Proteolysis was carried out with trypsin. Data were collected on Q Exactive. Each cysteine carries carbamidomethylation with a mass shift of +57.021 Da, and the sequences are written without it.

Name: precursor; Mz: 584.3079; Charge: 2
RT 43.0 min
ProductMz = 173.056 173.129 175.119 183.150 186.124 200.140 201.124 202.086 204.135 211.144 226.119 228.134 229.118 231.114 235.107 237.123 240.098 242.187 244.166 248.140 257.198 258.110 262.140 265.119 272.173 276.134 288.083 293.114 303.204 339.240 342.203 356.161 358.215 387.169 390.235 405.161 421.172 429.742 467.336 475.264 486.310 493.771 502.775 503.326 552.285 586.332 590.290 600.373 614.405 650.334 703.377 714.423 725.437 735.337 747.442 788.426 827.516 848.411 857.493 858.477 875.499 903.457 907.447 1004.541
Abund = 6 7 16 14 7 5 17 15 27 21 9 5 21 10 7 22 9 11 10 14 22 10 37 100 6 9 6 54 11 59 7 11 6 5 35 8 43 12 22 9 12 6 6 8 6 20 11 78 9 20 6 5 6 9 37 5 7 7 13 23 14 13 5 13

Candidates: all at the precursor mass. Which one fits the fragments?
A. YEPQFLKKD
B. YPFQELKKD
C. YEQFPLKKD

C, i.e. YEQFPLKKD. How many b and y ions match? 7 for A, 5 for B and 9 for C.

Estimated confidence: very high, 99%
Identified fragments:
- int. PL-CO, 183.15
- int. PL, 211.14
- int. EQ-H2O, 240.10
- int. LK, 242.19
- int. QF-CO, 248.14
- int. KK, 257.20
- int. EQ, 258.11
- y2, 262.14
- a2, 265.12
- int. QF, 276.13
- b2, 293.11
- int. PLK, 339.24
- int. FPL, 358.22
- y3, 390.24
- b3, 421.17
- y7-NH3++, 429.74
- int. PLKK, 467.34
- int. FPLK, 486.31
- y8-H2O++, 493.77
- y8++, 502.78
- y5, 600.37
- y6, 747.44
- y7-H2O, 857.49
- y7-NH3, 858.48
- y7, 875.50
- y8, 1004.54